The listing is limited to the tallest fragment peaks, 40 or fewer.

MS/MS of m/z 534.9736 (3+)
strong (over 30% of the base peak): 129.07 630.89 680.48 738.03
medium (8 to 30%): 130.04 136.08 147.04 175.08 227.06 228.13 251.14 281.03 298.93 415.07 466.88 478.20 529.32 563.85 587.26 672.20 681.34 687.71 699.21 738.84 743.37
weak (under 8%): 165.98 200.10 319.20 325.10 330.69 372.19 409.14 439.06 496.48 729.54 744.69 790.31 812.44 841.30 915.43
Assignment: KDVSQIFNNILRR, 0.99
PTMs: none
Bond coverage: 5 of 12
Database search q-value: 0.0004
Precursor neutral mass: 1601.899 Da
Order not fixed by the main ion series: Q5-R12
Peak identities:
m/z 175.08: y1 +R
m/z 587.26: y9++
m/z 630.89: y10++ +S
m/z 680.48: y11++ +V
m/z 738.03: y12++ +D
m/z 227.06: b2-NH3
m/z 325.10: b3-H2O
m/z 466.88: y7++ or b8++
m/z 529.32: prec-H2O+++

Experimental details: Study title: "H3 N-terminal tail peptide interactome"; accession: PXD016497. Organism: Xenopus laevis. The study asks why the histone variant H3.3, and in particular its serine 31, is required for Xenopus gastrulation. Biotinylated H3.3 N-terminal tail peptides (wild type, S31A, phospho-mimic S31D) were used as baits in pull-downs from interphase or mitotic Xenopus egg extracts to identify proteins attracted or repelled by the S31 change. Digestion of the proteins employed trypsin. These are HCD spectra acquired on Orbitrap Fusion. The fragment scans are low resolution (about ±0.5 m/z).